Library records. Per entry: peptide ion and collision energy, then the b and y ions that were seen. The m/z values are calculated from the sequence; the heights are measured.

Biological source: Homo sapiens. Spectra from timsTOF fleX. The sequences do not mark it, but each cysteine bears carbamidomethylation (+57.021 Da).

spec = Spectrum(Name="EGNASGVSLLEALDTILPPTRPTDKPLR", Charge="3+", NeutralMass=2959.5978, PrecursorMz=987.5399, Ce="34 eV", ions={513.351: (59, "y4"), 615.273: (96, "b7"), 952.552: (13, "y17++"), 1173.673: (100, "y21++"), 1390.817: (12, "y12")})

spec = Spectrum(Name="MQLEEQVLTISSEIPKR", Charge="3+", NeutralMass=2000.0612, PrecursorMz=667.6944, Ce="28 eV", ions={260.106: (62, "b2"), 373.190: (81, "b3"), 400.267: (37, "y3"), 408.732: (60, "y7++"), 465.274: (85, "y8++"), 502.233: (31, "b4"), 513.351: (61, "y4"), 515.798: (61, "y9++"), 572.340: (49, "y10++"), 621.874: (68, "y11++"), 631.276: (50, "b5"), 642.393: (48, "y5"), 685.904: (28, "y12++"), 729.425: (23, "y6"), 750.425: (20, "y13++"), 759.334: (26, "b6"), 814.946: (32, "y14++"), 816.457: (73, "y7"), 858.403: (28, "b7"), 871.488: (100, "y15++"), 929.541: (40, "y8"), 935.518: (54, "y16++"), 971.487: (30, "b8"), 1030.589: (27, "y9"), 1072.534: (23, "b9"), 1143.673: (26, "y10")})

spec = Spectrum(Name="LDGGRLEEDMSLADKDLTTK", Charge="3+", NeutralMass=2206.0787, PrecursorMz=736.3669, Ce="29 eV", ions={546.301: (74, "y10++"), 577.319: (74, "y5"), 602.269: (100, "b11++"), 820.441: (38, "y7"), 870.432: (76, "b8"), 873.404: (59, "b16++"), 891.478: (48, "y8"), 932.970: (52, "y16++"), 985.458: (52, "b9"), 1030.994: (58, "b19++"), 1466.704: (10, "y13")})